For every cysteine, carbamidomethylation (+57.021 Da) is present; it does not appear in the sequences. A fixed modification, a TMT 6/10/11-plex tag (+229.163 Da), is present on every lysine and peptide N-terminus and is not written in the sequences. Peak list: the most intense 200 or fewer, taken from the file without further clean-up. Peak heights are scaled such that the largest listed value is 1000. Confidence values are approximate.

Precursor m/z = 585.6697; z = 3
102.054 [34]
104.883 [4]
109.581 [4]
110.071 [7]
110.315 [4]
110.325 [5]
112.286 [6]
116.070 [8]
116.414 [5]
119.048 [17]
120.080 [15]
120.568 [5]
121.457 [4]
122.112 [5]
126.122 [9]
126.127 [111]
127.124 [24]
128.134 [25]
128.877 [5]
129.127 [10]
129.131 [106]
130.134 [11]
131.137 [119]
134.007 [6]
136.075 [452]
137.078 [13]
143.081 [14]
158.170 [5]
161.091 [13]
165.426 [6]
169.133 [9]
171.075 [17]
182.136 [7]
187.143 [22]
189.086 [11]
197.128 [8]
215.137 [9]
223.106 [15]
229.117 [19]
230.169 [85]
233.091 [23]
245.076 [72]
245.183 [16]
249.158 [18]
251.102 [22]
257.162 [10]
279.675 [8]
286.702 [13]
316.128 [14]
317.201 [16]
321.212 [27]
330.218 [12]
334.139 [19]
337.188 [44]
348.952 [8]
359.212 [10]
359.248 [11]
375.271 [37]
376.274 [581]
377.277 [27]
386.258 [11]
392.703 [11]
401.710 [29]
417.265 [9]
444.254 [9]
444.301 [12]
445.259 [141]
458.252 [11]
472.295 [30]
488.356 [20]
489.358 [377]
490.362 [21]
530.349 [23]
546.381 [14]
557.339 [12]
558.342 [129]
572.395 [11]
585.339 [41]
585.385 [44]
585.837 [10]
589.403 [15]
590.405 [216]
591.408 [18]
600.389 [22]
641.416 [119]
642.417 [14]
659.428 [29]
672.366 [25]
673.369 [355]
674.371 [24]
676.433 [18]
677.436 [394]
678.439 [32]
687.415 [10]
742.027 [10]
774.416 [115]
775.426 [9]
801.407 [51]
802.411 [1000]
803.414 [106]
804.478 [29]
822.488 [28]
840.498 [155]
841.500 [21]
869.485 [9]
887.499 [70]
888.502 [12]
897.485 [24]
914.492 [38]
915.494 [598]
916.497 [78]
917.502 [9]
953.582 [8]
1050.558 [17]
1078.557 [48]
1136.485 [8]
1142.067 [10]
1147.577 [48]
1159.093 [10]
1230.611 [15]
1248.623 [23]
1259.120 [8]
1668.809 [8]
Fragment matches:
mz,ion
102.054,imm E
126.122,reporter ion
126.127,reporter ion
127.124,reporter ion
128.134,reporter ion
129.127,reporter ion
129.131,reporter ion
130.134,reporter ion
131.137,reporter ion
136.075,imm Y
137.078,imm Y iso1
161.091,int(ST-CO)
171.075,int(ST-H2O)
187.143,int(TI-CO)
189.086,int(ST)
197.128,int(TI-H2O)
215.137,int(TI)
223.106,int(YS-CO)
229.117,int(ID)
230.169,cleaved tag
233.091,int(YS-H2O)
245.076,int(DE)
245.183,y2++
251.102,int(YS)
286.702,y3-H2O++
317.201,b1
330.218,y4-H2O++
359.248,y1-NH3
376.274,y1
377.277,y1 iso1
417.265,a2
445.259,b2
489.358,y2
490.362,y2 iso1
530.349,a3
558.342,b3
572.395,y3-H2O
590.405,y3
591.408,y3 iso1
659.428,y4-H2O
673.369,b4
674.371,b4 iso1
677.436,y4
678.439,y4 iso1
774.416,a5
802.411,b5
803.414,b5 iso1
822.488,y5-H2O
840.498,y5
841.500,y5 iso1
887.499,a6
888.502,a6 iso1
897.485,b6-H2O
915.494,b6
916.497,b6 iso1
917.502,b6 iso2
953.582,y6
1050.558,a7
1078.557,b7
1147.577,b8-H2O
1248.623,b9-H2O
Proposed sequence: SQIDELYSTIK
Conf.: 99%
Bond coverage: 10 of 10 | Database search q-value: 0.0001

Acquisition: The sample was sourced from Felis catus. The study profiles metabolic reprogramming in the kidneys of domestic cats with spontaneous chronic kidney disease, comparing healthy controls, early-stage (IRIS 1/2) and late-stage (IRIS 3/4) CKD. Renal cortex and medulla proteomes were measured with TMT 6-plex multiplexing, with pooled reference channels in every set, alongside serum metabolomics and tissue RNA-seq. Sample conditions: material: kidney cortex. The protease here was trypsin. Acquisition was done on Orbitrap Fusion Lumos.